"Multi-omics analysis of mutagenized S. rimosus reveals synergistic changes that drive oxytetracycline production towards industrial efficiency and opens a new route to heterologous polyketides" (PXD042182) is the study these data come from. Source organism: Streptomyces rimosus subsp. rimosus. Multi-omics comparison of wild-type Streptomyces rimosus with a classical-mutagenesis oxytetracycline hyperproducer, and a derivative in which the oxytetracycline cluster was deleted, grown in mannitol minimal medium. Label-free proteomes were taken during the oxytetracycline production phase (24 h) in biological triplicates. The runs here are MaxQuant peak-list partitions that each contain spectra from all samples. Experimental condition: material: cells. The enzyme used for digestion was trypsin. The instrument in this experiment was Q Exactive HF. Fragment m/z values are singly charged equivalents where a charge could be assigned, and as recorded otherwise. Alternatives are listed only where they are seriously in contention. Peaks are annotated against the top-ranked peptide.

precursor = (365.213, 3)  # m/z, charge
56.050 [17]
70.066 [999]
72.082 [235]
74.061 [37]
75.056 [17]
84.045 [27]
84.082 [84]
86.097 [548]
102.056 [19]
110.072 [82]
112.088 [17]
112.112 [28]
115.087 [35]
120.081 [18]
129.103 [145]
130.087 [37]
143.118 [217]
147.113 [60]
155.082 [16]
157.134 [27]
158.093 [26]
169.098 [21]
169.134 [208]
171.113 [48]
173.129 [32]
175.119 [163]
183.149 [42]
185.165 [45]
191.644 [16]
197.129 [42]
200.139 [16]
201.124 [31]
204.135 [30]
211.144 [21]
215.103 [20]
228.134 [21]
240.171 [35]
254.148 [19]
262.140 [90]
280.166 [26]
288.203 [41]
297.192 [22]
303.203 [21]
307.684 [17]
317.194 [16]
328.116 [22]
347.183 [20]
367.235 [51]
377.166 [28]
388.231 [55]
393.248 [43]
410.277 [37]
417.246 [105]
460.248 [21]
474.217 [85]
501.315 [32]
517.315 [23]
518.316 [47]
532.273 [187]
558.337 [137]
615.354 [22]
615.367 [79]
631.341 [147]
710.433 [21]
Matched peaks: Imm-P 70.066; Imm-L/I 86.097; y(1)-18 129.103; y(2) 262.140; y(4) 474.217; Imm-K-17 84.082; y(1) 147.113; b(4)-17 393.248; internal PL-28 183.149; b(4)-17^2 197.129; y(1)^2 74.061; b(4) 410.277; y(1)-17 130.087; y(3) 377.166; b(3)-17 280.166; b(3) 297.192; internal PDD 328.116; internal PL 211.144; b(2) 200.139
Peptide candidates: {"AKPLPLPDDK": "very high, 99%"}
PTMs: none; Explained intensity: 49%; Protein: Pyruvate dehydrogenase E1 component (aceE1, A0ABY3Z6V9); Taxon: Streptomyces rimosus; Measured neutral mass: 1092.617 Da